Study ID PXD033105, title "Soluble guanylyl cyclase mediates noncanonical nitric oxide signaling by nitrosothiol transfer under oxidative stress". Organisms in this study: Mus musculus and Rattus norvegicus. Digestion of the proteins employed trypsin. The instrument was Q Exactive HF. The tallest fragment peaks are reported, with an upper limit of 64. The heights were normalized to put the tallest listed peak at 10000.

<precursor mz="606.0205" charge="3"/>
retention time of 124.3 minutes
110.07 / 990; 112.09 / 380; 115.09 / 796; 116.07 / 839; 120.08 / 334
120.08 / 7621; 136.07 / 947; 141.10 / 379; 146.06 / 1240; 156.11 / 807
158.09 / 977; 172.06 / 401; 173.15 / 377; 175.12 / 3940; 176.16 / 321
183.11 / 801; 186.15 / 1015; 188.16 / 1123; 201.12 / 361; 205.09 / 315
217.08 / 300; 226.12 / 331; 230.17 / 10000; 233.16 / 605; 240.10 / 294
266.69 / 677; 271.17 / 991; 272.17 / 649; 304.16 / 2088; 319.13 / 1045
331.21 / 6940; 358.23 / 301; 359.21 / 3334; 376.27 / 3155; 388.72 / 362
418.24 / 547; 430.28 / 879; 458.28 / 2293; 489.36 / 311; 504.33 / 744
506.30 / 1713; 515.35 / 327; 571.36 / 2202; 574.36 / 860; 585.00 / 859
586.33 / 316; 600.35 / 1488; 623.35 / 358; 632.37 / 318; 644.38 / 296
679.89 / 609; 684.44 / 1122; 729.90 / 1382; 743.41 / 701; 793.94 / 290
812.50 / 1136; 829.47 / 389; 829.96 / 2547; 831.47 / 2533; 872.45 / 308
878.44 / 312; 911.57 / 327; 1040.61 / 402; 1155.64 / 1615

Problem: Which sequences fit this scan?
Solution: (tmt)-EVLLQVEDERK(tmt) [0.99]

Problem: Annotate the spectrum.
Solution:
112.09 → R-NH3 immonium
230.17 → whole tag
266.69 → y2 2+
331.21 → y3 2+
359.21 → b1
376.27 → y1
388.72 → y4 2+
430.28 → a2
458.28 → b2
515.35 → y2-NH3
571.36 → b3
600.35 → parent-NH3 3+
623.35 → y8 2+
644.38 → y3-NH3
679.89 → y9 2+
684.44 → b4
812.50 → b5
911.57 → b6
1040.61 → b7
1155.64 → b8

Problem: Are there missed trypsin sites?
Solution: The peptide has 1, after R10.